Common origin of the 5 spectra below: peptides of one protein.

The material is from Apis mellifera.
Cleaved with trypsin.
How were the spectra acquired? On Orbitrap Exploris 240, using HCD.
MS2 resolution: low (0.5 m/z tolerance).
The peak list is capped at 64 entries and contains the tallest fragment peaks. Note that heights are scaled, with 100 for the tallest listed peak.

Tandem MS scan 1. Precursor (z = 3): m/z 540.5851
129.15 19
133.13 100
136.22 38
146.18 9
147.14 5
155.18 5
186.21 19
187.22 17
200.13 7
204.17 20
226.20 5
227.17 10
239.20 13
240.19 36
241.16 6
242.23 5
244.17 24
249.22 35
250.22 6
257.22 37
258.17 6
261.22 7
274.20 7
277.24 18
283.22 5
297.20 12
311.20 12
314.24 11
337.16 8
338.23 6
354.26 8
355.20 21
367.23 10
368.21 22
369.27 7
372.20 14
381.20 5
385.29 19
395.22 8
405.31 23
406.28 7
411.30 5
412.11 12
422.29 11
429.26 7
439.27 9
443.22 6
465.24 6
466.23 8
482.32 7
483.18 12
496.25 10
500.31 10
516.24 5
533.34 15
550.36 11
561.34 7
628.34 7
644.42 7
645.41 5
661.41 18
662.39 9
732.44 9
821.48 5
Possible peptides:
1) YLQQQAGQQDQQAN (0.99)
Peak identities: y1 133.13, imm Y 136.22, y2-H2O 186.21, y2 204.17, a2 249.22, b2 277.24, y3-H2O 314.24, b7²⁺ 395.22, b3 405.31, b3+i 406.28, y4-NH3 443.22, b4 533.34, b5-NH3 644.42, b5 661.41, b5+i 662.39, b6 732.44

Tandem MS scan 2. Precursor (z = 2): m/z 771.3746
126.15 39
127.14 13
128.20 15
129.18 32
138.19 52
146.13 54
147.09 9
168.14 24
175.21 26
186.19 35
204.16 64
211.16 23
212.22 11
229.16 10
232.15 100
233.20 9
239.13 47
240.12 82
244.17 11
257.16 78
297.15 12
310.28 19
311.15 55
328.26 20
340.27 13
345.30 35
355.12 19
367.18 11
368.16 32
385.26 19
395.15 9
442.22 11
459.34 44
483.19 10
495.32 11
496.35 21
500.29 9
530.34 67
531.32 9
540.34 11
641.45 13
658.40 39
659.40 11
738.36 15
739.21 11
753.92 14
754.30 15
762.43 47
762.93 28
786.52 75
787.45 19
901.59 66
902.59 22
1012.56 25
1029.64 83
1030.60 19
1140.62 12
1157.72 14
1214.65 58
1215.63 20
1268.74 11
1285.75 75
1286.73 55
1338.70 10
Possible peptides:
1) QQAGQQDQQANIGR (0.99)
Peak identities: y1 175.21, a2 229.16, y2 232.15, b2-H2O 239.13, b2-NH3 240.12, b2 257.16, b3-H2O 310.28, b3-NH3 311.15, b3 328.26, y3 345.30, b4-H2O 367.18, b4-NH3 368.16, b4 385.26, y4-NH3 or y8-H2O²⁺ 442.22, y4 459.34, b5-H2O 495.32, b5-NH3 496.35, y5 530.34, y5+i 531.32, b6 641.45, y6 658.40, y6+i 659.40, b7-H2O 738.36, precursor-H2O²⁺ 762.43, y7 786.52, y7+i 787.45, y8 901.59, y8+i 902.59, b9 or y9-NH3 1012.56, y9 1029.64, y9+i 1030.60, y10-NH3 1140.62, y10 1157.72, y11 1214.65, y11+i 1215.63, y12-NH3 1268.74, y12 1285.75, y12+i 1286.73

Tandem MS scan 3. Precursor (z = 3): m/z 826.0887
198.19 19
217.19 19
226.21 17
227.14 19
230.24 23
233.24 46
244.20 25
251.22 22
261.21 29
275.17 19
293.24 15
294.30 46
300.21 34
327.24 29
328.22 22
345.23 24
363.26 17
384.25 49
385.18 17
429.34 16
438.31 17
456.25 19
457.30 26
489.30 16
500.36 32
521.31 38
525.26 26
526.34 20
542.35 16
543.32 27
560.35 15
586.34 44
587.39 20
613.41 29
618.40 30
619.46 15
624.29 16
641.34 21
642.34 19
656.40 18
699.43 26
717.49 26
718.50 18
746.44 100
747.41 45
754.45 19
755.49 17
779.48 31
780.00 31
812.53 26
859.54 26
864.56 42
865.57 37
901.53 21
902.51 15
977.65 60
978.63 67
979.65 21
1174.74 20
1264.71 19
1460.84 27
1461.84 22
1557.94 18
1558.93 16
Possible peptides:
1) QDTQSVIFPPVYEILPQHHLD (0.99)
Peak identities: b2-H2O 226.21, b2-NH3 227.14, b2 244.20, y4²⁺ 261.21, b3-H2O 327.24, b3 345.23, y3 384.25, y3+i 385.18, b4-NH3 456.25, y4 521.31, b5-NH3 543.32, b5 560.35, b6-H2O 641.34, y6 746.44, y6+i 747.41, b7-H2O 754.45, y13²⁺ 779.48, y7 859.54, b8-H2O 901.53, b17²⁺ 978.63, y20²⁺ 1174.74, y10 1264.71, y12 1460.84, y12+i 1461.84, y13 1557.94, y13+i 1558.93

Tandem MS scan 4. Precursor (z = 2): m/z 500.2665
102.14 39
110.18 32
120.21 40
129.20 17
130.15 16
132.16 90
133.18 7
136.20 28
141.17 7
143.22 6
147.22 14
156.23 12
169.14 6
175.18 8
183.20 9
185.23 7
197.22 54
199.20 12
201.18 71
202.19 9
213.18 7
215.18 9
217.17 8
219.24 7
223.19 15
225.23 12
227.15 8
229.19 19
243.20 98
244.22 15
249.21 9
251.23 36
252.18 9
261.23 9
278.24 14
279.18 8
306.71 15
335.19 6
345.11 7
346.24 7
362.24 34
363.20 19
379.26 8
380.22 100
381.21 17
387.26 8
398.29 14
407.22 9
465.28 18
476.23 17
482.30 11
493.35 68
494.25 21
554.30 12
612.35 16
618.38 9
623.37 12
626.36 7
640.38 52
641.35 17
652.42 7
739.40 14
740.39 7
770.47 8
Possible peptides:
1) NQHLFVEL (0.99)
Peak identities: imm H 110.18, imm F 120.21, y1 132.16, a2 215.18, b2-H2O 225.23, b2 243.20, y2 261.23, b3-H2O 362.24, y6²⁺ 379.26, b3 380.22, b3+i 381.21, a4 465.28, b4-NH3 476.23, b4 493.35, b4+i 494.25, a5 612.35, b5-NH3 623.37, b5 640.38, b5+i 641.35, b6 739.40, b6+i 740.39

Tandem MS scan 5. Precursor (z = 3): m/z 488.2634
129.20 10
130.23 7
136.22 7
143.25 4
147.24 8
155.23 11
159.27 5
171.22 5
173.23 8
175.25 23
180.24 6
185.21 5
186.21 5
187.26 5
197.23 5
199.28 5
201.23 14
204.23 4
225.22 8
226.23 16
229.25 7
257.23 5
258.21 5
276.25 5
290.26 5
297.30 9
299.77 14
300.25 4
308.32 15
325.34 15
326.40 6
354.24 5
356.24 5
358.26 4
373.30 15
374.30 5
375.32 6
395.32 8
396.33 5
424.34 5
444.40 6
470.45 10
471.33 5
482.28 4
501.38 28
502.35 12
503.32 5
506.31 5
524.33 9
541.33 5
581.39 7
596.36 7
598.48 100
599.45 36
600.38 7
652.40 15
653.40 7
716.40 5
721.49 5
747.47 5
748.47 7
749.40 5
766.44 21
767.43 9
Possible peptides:
1) AVHSEQNVPGAVVR (0.99)
Peak identities: a2 143.25, b2 171.22, y1 175.25, y2-NH3 257.23, b3-H2O 290.26, y6²⁺ 299.77, b3 308.32, y3 373.30, y3+i 374.30, b4 395.32, y4 444.40, y9²⁺ 470.45, y5 501.38, y5+i 502.35, b5-H2O 506.31, b5 524.33, y6-NH3 581.39, y6 598.48, y6+i 599.45, b6 652.40, b6+i 653.40, b7-H2O 748.47, b7 766.44, b7+i 767.43

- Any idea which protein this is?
  Hexamerin 110 (Hex110, A0A7M6UMR7).

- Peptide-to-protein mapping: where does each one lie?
  QDTQSVIFPPVYEILPQHHLD (148-168), YLQQQAGQQDQQAN (256-269), QQAGQQDQQANIGR (259-272), AVHSEQNVPGAVVR (523-536), NQHLFVEL (555-562).

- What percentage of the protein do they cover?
  A total of 60 of 1010 residues (6%).